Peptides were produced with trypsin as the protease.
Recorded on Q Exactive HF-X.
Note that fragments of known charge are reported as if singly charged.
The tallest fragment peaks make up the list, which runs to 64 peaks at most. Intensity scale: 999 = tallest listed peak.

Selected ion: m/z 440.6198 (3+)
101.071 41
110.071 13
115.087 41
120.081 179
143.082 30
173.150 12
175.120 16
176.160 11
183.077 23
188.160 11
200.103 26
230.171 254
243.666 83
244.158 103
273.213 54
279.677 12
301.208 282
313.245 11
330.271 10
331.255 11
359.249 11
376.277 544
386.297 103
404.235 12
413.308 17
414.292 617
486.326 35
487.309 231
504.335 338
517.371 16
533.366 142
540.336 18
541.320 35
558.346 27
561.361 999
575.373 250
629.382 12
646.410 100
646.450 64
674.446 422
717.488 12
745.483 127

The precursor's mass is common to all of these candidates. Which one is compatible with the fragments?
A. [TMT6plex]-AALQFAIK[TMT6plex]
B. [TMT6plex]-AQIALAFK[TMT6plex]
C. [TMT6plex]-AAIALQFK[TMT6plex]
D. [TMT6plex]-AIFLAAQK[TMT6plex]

D, that is, [TMT6plex]-AIFLAAQK[TMT6plex]. Matches among the b and y ions: 2 for A, 2 for B, 2 for C and 9 for D.

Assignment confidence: confident, 99%
Peak annotations: Imm-Q 101.071 | int AA-28 115.087 | Imm-F 120.081 | int AA 143.082 | int AQ 200.103 | intact tag 230.171 | y2-17^2+ 244.158 | a1 273.213 | y3-17^2+ 279.677 | b1 301.208 | y1-17 359.249 | y1 376.277 | a2 386.297 | b2 414.292 | y2-18 486.326 | y2-17 487.309 | y2 504.335 | a3 533.366 | y3-17 558.346 | b3 561.361 | y3 575.373 | y4-17 629.382 | y4 646.410 | a4 646.450 | b4 674.446 | a5 717.488 | b5 745.483